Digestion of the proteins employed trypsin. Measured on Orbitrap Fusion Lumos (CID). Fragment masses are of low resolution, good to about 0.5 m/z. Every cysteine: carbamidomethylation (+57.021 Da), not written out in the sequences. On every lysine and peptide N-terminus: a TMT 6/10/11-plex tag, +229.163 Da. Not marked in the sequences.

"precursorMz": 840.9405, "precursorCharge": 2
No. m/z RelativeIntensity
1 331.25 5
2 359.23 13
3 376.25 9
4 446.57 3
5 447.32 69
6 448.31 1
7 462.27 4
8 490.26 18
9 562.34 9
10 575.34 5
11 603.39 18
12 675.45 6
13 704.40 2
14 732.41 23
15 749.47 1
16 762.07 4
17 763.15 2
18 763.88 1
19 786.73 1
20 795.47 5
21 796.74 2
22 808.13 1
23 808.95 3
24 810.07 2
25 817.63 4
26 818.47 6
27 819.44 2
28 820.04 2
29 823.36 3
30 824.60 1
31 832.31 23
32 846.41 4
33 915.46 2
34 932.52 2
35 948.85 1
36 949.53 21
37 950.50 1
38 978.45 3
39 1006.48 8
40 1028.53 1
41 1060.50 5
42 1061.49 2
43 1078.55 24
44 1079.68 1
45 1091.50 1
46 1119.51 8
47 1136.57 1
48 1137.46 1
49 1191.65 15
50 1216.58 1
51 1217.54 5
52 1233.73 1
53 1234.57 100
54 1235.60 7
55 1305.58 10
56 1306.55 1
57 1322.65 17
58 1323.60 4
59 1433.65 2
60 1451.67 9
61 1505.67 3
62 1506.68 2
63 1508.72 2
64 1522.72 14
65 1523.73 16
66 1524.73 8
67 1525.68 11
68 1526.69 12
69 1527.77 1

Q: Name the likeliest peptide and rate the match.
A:
1. EMIENCLDAK: 99%

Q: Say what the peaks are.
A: a1 = 331.25, b1 = 359.23, y1 = 376.25, y2 = 447.32, y2 13C = 448.31, a2 = 462.27, b2 = 490.26, y3 = 562.34, a3 = 575.34, b3 = 603.39, y4 = 675.45, a4 = 704.40, b4 = 732.41, b5 = 846.41, y6-NH3 = 932.52, y6 = 949.53, y6 13C = 950.50, a6 = 978.45, b6 = 1006.48, y7-H2O = 1060.50, y7 = 1078.55, y7 13C = 1079.68, b7 = 1119.51, y8 = 1191.65, b8-H2O = 1216.58, b8-NH3 = 1217.54, b8 = 1234.57, b8 13C = 1235.60, b9 = 1305.58, b9 13C = 1306.55, y9 = 1322.65, y9 13C = 1323.60

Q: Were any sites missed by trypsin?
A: The peptide contains none.

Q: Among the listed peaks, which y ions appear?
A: y1, y2, y3, y4, y6, y7, y8 and y9.

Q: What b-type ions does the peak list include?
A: b1, b2, b3, b4, b5, b6, b7, b8 and b9.